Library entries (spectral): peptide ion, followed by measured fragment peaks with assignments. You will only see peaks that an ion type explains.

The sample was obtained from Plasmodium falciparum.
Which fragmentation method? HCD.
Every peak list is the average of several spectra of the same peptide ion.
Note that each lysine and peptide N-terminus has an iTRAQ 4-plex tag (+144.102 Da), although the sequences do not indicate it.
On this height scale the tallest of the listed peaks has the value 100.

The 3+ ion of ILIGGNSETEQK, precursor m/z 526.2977
  m/z 291.215 (100) <y1>
  m/z 649.364 (92) <y4>
  m/z 402.246 (81) <y2-NH3>
  m/z 371.278 (77) <b2>
  m/z 484.362 (61) <b3>
  m/z 419.274 (60) <y2>
  m/z 712.448 (50) <b6>
  m/z 548.317 (44) <y3>
  m/z 598.405 (43) <b5>
  m/z 145.108 (40) <whole tag>
  m/z 530.306 (37) <y3-H2O>
  m/z 258.193 (34) <b1>
  m/z 541.383 (31) <b4>
  m/z 401.264 (29) <y2-H2O>
  m/z 799.480 (22) <b7>
  m/z 781.470 (21) <b7-H2O>
  m/z 203.103 (18) <internal ET-CO>
  m/z 231.098 (18) <internal ET>
  m/z 199.071 (18) <internal SE-H2O>
  m/z 456.367 (17) <a3>
  m/z 230.198 (15) <a1>
  m/z 213.087 (12) <internal ET-H2O>
  m/z 217.082 (12) <internal SE>
  m/z 778.407 (11) <y5>
  m/z 760.396 (11) <y5-H2O>
  m/z 424.218 (10) <y6-H2O^2>
  m/z 928.523 (9) <b8>
  m/z 684.454 (9) <a6>
  m/z 325.186 (7) <y4^2>
  m/z 189.087 (7) <internal SE-CO>
  m/z 229.093 (7) <internal GGN>
  m/z 343.283 (6) <a2>
  m/z 910.513 (6) <b8-H2O>
  m/z 632.338 (6) <y4-NH3>
  m/z 631.354 (6) <y4-H2O>
  m/z 201.627 (6) <y2-NH3^2>
  m/z 172.072 (5) <internal GN>
Conf.: 0.99

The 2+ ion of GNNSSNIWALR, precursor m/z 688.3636
  m/z 679.853 (100) <precursor-NH3^2>
  m/z 175.119 (97) <y1>
  m/z 288.203 (63) <y2>
  m/z 718.325 (53) <b6>
  m/z 831.411 (47) <b7>
  m/z 145.108 (43) <whole tag>
  m/z 545.320 (33) <y4>
  m/z 159.092 (32) <immonium W>
  m/z 430.217 (32) <b3>
  m/z 859.481 (30) <y7>
  m/z 946.510 (30) <y8>
  m/z 202.131 (25) <b1>
  m/z 679.356 (23) <precursor-H2O^2>
  m/z 359.241 (22) <y3>
  m/z 271.177 (21) <y2-NH3>
  m/z 1174.598 (21) <y10>
  m/z 316.175 (19) <b2>
  m/z 1060.555 (19) <y9>
  m/z 658.407 (18) <y5>
  m/z 158.093 (17) <y1-NH3>
  m/z 517.248 (15) <b4>
  m/z 772.450 (14) <y6>
  m/z 528.295 (11) <y4-NH3>
  m/z 402.222 (11) <a3>
  m/z 701.300 (10) <b6-NH3>
  m/z 1088.526 (9) <b9>
  m/z 803.414 (9) <a7>
  m/z 700.315 (9) <b6-H2O>
  m/z 814.385 (8) <b7-NH3>
  m/z 499.239 (8) <b4-H2O>
  m/z 489.254 (8) <a4>
  m/z 586.272 (7) <b5-H2O>
  m/z 604.279 (6) <b5>
Conf.: 0.99

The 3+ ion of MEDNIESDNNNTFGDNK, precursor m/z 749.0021
  m/z 634.259 (100) <b4>
  m/z 405.255 (94) <y2>
  m/z 291.212 (79) <y1>
  m/z 577.303 (64) <y4>
  m/z 747.343 (48) <b5>
  m/z 520.216 (44) <b3>
  m/z 724.372 (41) <y5>
  m/z 145.107 (39) <whole tag>
  m/z 876.384 (29) <b6>
  m/z 229.091 (20) <internal NN>
  m/z 388.228 (17) <y2-NH3>
  m/z 230.075 (17) <internal DN>
  m/z 520.281 (16) <y3>
  m/z 825.418 (15) <y6>
  m/z 719.348 (14) <a5>
  m/z 276.147 (12) <b1>
  m/z 216.096 (12) <internal NT>
  m/z 405.191 (10) <b2>
  m/z 185.054 (9) <internal SD-H2O>
  m/z 1078.443 (8) <b8>
  m/z 202.080 (7) <internal DN-CO>
  m/z 200.137 (7) <internal NI-CO>
  m/z 228.132 (7) <internal NI>
  m/z 963.419 (7) <b7>
  m/z 606.263 (6) <a4>
  m/z 203.064 (6) <internal SD>
  m/z 922.439 (5) <y7-NH3>
  m/z 939.463 (5) <y7>
  m/z 560.275 (5) <y4-NH3>
Conf.: 0.99

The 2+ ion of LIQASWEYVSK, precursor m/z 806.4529
  m/z 291.215 (100) <y1>
  m/z 378.247 (29) <y2>
  m/z 145.109 (19) <whole tag>
  m/z 499.338 (18) <b3>
  m/z 640.378 (16) <y4>
  m/z 477.315 (11) <y3>
  m/z 570.374 (9) <b4>
  m/z 639.392 (7) <b5-H2O>
  m/z 274.187 (5) <y1-NH3>
  m/z 258.193 (5) <b1>
  m/z 769.423 (4) <y5>
  m/z 230.198 (4) <a1>
  m/z 955.507 (4) <y6>
  m/z 657.406 (4) <b5>
  m/z 471.341 (3) <a3>
  m/z 136.075 (3) <immonium Y>
Conf.: 0.99